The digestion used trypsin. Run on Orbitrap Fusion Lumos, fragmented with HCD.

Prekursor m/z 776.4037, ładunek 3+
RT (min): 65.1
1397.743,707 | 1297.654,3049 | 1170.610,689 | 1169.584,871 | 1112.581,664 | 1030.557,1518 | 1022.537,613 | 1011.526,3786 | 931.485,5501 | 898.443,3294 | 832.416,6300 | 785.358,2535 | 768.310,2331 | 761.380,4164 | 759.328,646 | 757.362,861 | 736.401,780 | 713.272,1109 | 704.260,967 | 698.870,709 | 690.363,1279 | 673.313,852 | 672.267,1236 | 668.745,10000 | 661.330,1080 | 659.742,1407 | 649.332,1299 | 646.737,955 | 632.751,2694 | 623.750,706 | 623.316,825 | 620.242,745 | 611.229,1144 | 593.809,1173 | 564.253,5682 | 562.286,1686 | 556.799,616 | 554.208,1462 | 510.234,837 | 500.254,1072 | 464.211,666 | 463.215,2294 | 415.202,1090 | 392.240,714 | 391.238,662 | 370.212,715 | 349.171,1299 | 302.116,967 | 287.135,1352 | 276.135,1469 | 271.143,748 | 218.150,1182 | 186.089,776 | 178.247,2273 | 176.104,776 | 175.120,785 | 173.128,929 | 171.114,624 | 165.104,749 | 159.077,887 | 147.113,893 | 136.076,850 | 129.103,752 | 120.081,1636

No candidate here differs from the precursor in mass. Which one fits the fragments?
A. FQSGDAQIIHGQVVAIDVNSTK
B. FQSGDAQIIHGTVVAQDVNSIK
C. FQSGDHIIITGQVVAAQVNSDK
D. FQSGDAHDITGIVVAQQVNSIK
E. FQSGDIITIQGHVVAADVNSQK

C
Matched b and y ion counts: 2 for A, 2 for B, 18 for C, 2 for D and 9 for E.

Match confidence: confident, 99%
Fragment matches:
147.11,y1
349.17,y3
463.22,y4
562.29,y5
761.38,y7
832.42,y8
931.49,y9
1030.56,y10
276.14,b2
672.27,b6
785.36,b7
898.44,b8
1011.53,b9
1112.58,b10
1169.58,b11
1297.65,b12
649.33,b12²⁺
698.87,b13²⁺
129.10,y1-H2O
673.31,y6-NH3
757.36,a7
159.08,int(TG)
171.11,int(VA)
186.09,int(GQ)
271.14,int(AAQ)
287.14,int(TGQ)
120.08,imm F